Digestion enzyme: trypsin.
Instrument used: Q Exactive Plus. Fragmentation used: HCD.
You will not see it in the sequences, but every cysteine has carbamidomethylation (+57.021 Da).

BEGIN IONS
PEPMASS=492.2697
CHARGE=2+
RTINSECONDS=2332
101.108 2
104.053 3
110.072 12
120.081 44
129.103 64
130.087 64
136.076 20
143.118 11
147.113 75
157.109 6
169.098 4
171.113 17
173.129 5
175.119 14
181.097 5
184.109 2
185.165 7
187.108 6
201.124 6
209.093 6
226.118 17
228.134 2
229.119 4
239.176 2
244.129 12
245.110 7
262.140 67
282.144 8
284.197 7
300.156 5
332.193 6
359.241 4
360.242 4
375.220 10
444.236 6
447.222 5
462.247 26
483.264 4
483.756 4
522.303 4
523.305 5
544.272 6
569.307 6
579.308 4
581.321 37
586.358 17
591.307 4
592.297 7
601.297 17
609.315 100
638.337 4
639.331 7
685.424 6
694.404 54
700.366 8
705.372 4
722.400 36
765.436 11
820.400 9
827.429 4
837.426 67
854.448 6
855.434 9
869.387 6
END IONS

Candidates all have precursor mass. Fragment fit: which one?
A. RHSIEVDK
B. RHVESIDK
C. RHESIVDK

Option: B; peptide: RHVESIDK. b and y ions with a match: 5 for A, 9 for B and 5 for C.

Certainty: 0.99
Peak identities: 609.315 [b_5]; 147.113 [y_1]; 262.140 [y_2]; 837.426 [b_7]; 129.103 [y_1-H2O]; 130.087 [y_1-NH3]; 694.404 [a_6]; 581.321 [a_5]; 722.400 [b_6]; 462.247 [y_4]; 110.072 [immonium H]; 244.129 [y_2-H2O]; 375.220 [y_3]; 820.400 [b_7-NH3]; 245.110 [y_2-NH3]; 201.124 [int. SI]; 173.129 [int. SI-CO]; 483.756 [parent-NH3++]; 591.307 [y_5]; 229.119 [int. VE]; 483.264 [parent-H2O++]; 827.429 [y_7]; 705.372 [b_6-NH3]; 101.108 [immonium K]